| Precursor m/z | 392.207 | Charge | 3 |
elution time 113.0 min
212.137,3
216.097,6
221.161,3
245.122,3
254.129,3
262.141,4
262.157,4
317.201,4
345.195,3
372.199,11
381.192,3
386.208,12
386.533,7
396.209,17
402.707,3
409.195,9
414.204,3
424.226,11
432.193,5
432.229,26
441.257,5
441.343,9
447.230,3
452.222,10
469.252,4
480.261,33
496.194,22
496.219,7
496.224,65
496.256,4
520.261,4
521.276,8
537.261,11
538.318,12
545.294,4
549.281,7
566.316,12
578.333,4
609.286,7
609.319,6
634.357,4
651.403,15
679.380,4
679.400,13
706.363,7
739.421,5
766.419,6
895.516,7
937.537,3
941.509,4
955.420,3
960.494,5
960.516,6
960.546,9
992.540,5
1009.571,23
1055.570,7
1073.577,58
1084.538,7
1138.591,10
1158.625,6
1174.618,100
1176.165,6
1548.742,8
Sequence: TNRPPLSM(+15.99)SR
ID confidence: very strong, 99%
Also possible: nothing close
Chemical formula: C47H83N17O16S | Monoisotopic mass: 1173.5924 Da | Intensity explained: 53% | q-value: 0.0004 | Neutral mass: 1173.599 Da | Residues the ladder does not order: S9-R10
Explained peaks:
| m/z | ion |
|---|---|
| 1174.618 | precursor |
| 1073.577 | y_9 |
| 480.261 | y_8 2+ |
| 651.403 | a_6 |
| 386.208 | precursor-H2O 3+ |
| 538.318 | a_5 |
| 566.316 | b_5 |
| 537.261 | y_9 2+ |
| 372.199 | b_3 |
| 452.222 | b_4-NH3 |
| 409.195 | y_3 |
| 895.516 | y_8-CH4SO |
| 496.219 | y_4 |
| 549.281 | b_5-NH3 |
| 609.286 | y_5 |
| 1055.570 | y_9-H2O |
| 386.533 | precursor-NH3 3+ |
| 706.363 | y_6 |
| 216.097 | b_2 |
| 766.419 | b_7 |
| 441.257 | a_4 |
| 739.421 | y_7-CH4SO |
| 262.157 | y_2 |
| 941.509 | y_8-H2O |
| 469.252 | b_4 |
| 679.380 | b_6 |
| 245.122 | y_2-NH3 |

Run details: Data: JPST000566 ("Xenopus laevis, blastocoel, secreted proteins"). Sample species: Xenopus laevis. The digestion used trypsin.